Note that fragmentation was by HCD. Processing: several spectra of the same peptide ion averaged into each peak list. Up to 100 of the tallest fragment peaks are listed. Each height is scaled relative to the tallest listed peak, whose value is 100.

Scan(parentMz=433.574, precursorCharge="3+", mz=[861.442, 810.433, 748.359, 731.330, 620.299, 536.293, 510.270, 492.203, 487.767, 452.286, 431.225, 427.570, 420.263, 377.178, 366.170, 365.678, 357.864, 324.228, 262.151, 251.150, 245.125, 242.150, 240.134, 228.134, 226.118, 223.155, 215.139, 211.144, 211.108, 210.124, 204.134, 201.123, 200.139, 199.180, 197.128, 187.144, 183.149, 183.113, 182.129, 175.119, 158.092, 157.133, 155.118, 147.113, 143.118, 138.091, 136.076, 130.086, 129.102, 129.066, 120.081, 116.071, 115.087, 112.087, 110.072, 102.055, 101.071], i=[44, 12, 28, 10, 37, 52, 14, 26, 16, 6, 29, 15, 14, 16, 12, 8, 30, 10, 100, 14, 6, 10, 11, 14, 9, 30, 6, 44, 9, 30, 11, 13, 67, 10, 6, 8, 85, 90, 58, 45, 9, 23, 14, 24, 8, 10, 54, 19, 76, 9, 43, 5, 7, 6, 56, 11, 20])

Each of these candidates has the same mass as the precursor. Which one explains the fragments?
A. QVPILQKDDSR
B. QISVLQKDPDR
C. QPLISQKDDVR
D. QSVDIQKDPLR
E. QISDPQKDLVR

Option A. Matched b and y ions by option: 11 for A, 2 for B, 3 for C, 1 for D and 2 for E.

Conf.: near certain
Peak labels:
101.071  a1
112.087  immonium R-NH3
158.092  y1-NH3
175.119  y1
183.149  PI-CO internal
197.128  VP internal
200.139  a2
210.124  b2-H2O
211.108  b2-NH3
211.144  PI internal
228.134  b2
242.150  LQ internal
245.125  y2-NH3
262.151  y2
324.228  PIL internal
357.864  y9(3+)
365.678  y6-H2O(2+)
366.170  y6-NH3(2+)
377.178  y3
420.263  b4-H2O
427.570  parent-H2O(3+)
431.225  y7(2+)
452.286  PILQ internal
487.767  y8(2+)
492.203  y4
536.293  y9(2+)
620.299  y5
731.330  y6-NH3
748.359  y6
861.442  y7